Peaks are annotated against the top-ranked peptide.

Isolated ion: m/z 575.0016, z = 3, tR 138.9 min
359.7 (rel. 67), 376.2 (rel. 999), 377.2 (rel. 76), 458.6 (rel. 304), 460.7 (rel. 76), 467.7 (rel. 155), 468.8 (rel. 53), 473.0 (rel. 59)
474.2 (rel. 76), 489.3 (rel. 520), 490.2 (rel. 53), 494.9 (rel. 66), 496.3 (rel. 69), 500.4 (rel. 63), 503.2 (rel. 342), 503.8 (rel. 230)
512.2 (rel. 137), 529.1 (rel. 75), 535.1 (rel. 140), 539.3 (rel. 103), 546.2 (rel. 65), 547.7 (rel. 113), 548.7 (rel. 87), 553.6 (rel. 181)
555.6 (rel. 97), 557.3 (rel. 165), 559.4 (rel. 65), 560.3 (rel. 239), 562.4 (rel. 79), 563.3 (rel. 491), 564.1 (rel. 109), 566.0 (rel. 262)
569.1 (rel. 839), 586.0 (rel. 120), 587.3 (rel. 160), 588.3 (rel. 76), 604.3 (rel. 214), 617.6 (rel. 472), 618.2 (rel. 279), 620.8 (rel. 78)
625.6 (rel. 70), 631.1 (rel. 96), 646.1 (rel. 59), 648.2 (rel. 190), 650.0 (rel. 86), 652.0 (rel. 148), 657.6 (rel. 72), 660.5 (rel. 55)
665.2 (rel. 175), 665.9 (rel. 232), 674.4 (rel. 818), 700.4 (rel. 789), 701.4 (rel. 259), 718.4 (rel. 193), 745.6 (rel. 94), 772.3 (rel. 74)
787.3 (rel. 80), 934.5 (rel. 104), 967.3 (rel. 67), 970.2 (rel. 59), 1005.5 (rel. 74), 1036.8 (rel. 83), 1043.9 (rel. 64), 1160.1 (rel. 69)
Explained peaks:
| m/z | ion |
|---|---|
| 376.2 | y(1) +K(tmt) |
| 489.3 | y(2) +L |
| 604.3 | y(3) +D |
| 718.4 | y(4) +N |
| 359.7 | y(4)++ |
| 512.2 | y(7)++ +SM(ox)A |
| 625.6 | y(9)++ +LI |
| 474.2 | b(2) +(tmt)-LM |
| 587.3 | b(3) +L |
| 700.4 | b(4) +I |
| 787.3 | b(5) +S |
| 934.5 | b(6) +M(ox) |
| 467.7 | b(6)++ |
| 1005.5 | b(7) +A |
| 503.2 | b(7)++ |
| 617.6 | b(9)++ +ND |
| 674.4 | b(10)++ +L |
| 772.3 | y(5)-NH3 |
| 458.6 | b(6)-H2O++ |
| 559.4 | a(3) |
| 377.2 | y(1) iso1 |
| 490.2 | y(2) iso1 |
| 588.3 | b(3) iso1 |
Sequence: (tmt)-LMLISM(ox)ANDLK(tmt)
Estimated confidence: confident, 99%
Alternative assignments: -
PTMs: a TMT 6/10/11-plex tag on the N-terminus, oxidation on M6 and a TMT 6/10/11-plex tag on K11 | Intensity explained: 50% | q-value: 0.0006 | Organism: Homo sapiens | Neutral mass: 1721.983 Da

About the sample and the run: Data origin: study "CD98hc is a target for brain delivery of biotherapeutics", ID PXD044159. The sample was prepared from Homo sapiens. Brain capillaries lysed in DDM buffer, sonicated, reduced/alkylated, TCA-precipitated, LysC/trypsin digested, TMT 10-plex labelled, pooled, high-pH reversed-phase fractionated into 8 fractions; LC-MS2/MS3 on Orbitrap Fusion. Proteolytic enzyme: trypsin. MS2 spectra: CID, acquired on Orbitrap Fusion. Fragment masses are of low resolution, good to about 0.5 m/z.